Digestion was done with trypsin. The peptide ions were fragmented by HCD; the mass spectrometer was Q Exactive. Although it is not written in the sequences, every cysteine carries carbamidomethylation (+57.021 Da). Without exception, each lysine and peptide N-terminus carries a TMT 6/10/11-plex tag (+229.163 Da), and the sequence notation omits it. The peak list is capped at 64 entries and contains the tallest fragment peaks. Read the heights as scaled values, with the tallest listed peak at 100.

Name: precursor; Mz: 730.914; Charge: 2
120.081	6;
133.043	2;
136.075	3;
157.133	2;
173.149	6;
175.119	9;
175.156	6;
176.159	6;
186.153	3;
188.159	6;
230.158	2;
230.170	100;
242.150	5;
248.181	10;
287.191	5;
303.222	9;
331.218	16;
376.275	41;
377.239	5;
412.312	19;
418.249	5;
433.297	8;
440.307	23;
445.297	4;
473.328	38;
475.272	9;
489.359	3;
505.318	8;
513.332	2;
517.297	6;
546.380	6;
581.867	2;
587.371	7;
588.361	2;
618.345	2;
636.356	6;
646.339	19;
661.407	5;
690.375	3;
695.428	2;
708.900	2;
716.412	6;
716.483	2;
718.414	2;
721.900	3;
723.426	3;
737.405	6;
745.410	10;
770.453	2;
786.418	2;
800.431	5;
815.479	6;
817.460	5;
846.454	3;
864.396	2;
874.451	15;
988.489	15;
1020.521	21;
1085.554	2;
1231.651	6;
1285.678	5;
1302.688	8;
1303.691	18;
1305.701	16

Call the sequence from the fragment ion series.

The precursor has m/z 730.914 and charge 2+, which gives a neutral mass of 1459.813 Da.

The y-ion series, read from the C-terminus, with a start of 19.018 (water plus a proton):
y1 376.275: +357.257 = K(+229.16)
y2 473.328: +97.053 = P
y3 587.371: +114.043 = N
y4 716.412: +129.041 = E
y5 815.479: +99.067 = V
From the last y ion to the whole peptide (MH+): 645.34 = a gap that this step does not resolve

From a start of one proton (1.007), the b ions read from the N-terminal end:
b1 331.218: +330.211 = T with the terminal +229.16
b2 517.297: +186.079 = W
b3 646.339: +129.042 = E
b4 745.410: +99.071 = V
b5 874.451: +129.041 = E
b6 988.489: +114.038 = N
b7 1085.554: +97.065 = P
Step from the final b ion to the whole peptide (MH+ - H2O): 357.26 = K(+229.16)

Sequence matched: TWEVENPK (theoretical mass 1459.808 Da).

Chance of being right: 99%
Annotation:
230.17,whole tag
376.28,y(1)
473.33,y(2)
646.34,b(3)
331.22,b(1)
874.45,b(5)
988.49,b(6)
745.41,b(4)
303.22,a(1)
587.37,y(3)
815.48,y(5)
517.30,b(2)
716.41,y(4)
721.90,prec-H2O 2+
846.45,a(5)
1085.55,b(7)
618.35,a(3)